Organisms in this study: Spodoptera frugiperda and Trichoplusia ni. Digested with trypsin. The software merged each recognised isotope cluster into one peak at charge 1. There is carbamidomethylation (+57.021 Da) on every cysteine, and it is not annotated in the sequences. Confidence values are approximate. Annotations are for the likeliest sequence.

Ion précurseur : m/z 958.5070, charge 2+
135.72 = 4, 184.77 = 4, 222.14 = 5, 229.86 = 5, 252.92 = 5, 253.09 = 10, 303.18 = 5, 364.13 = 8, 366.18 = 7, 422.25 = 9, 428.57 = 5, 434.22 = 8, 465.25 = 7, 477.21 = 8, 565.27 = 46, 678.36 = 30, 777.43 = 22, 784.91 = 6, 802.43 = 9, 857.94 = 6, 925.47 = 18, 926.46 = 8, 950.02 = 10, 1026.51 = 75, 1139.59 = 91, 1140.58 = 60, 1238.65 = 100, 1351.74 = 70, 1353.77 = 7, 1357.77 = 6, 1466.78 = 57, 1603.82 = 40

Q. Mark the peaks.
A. 303.18 (y2+ +QR); 434.22 (y3+ +M); 925.47 (y7+); 1026.51 (y8+ +T); 1139.59 (y9+ +L); 1238.65 (y10+ +V); 1351.74 (y11+ +L); 1466.78 (y12+ +D); 1603.82 (y13+ +H); 565.27 (b5+); 678.36 (b6+ +L); 777.43 (b7+ +V); 857.94 (y14-NH3++); 253.09 (int. HD); 366.18 (int. HDL); 465.25 (int. HDLV)

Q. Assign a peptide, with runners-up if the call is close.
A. LAQHDLVLTTYNIMQR
Estimated confidence: almost certain